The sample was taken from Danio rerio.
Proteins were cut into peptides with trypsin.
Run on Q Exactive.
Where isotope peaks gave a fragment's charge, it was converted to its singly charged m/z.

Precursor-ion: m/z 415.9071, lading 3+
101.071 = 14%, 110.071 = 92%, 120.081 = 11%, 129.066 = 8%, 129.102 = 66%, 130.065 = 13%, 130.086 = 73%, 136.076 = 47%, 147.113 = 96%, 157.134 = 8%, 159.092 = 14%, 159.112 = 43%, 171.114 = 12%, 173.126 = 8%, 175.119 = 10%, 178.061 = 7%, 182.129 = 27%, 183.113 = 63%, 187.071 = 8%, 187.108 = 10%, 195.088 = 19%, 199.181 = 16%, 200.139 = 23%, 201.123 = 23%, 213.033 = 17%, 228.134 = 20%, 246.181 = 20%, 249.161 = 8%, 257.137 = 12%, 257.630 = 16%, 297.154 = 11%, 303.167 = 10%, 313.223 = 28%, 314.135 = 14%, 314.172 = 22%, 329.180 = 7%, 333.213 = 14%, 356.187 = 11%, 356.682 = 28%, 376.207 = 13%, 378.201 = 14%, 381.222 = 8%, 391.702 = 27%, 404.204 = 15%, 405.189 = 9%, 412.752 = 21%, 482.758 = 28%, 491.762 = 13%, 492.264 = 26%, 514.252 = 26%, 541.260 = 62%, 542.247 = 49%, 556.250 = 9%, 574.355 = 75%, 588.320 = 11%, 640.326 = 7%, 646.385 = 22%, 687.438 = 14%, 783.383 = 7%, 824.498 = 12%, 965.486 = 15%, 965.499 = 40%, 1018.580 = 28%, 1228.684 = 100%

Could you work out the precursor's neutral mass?
Neutral mass: 1244.699 Da; formula: (m/z − 1.00728) × 3.

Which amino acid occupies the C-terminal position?
Lysine (K)

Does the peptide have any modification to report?
No, none.

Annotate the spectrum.
y1 +K (147.113) | y2 +V (246.181) | y3 +S (333.213) | y6 +GAL (574.355) | y7 +I (687.438) | y8 +H (824.498) | y8 2+ (412.752) | y10 +GH (1018.580) | b2 +QV (228.134) | y1-H2O (129.102) | y1-NH3 (130.086) | b4-H2O (404.204) | b4-NH3 (405.189) | b5-H2O (541.260) | b5-NH3 (542.247) | b7-H2O 2+ (356.187) | b7-NH3 2+ (356.682) | b8-NH3 (783.383) | b8-H2O 2+ (391.702) | b10-H2O 2+ (491.762) | a1 (101.071) | a2 (200.139) | int GA (129.066) | int SV-CO (159.112) | int IG (171.114) | int LS-CO (173.126) | int LS-H2O (183.113) | int SV (187.108) | int GH (195.088) | int LS (201.123) | int GALS (329.180) | H immonium (110.071)

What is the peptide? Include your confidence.
QVGHHIGALSVK
Probability: 99%